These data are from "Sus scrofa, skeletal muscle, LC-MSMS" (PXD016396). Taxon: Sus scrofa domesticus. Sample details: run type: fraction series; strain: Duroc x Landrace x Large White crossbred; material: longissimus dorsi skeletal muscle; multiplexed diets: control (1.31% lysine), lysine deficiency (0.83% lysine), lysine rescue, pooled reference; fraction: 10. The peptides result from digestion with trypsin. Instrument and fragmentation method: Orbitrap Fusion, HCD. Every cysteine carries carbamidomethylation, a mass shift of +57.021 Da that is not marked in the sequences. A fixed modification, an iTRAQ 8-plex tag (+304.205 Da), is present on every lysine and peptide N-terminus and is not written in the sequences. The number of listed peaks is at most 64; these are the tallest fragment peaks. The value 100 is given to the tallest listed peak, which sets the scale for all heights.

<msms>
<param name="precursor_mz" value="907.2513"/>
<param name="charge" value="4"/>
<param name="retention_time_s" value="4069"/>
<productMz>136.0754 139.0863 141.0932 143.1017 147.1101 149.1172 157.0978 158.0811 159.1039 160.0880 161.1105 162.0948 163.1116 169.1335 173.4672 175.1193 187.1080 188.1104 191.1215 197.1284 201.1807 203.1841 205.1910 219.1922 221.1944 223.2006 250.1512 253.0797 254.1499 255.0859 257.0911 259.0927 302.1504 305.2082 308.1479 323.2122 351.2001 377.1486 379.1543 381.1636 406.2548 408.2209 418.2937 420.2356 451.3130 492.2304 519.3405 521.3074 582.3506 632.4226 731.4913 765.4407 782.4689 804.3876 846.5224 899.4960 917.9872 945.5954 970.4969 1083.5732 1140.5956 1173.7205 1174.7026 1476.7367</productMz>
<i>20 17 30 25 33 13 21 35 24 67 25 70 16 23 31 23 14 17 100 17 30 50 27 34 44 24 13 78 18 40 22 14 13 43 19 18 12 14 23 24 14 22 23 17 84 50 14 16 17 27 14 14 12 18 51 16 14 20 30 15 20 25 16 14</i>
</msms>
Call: TIIVDVLDVPGPVGIPFLPHNLTTDSCK
Match probability: 90%
Mods: only the fixed ones
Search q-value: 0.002
Measured neutral mass: 3624.976 Da
Order not shown by the fragments: L7-D8, V9-L18, P19-C27
Fragment matches:
451.3130 → y1
846.5224 → b5
305.2082 → tag ion
632.4226 → b3
1173.7205 → b8
945.5954 → b6
731.4913 → b4
1476.7367 → y10
519.3405 → b2
406.2548 → b1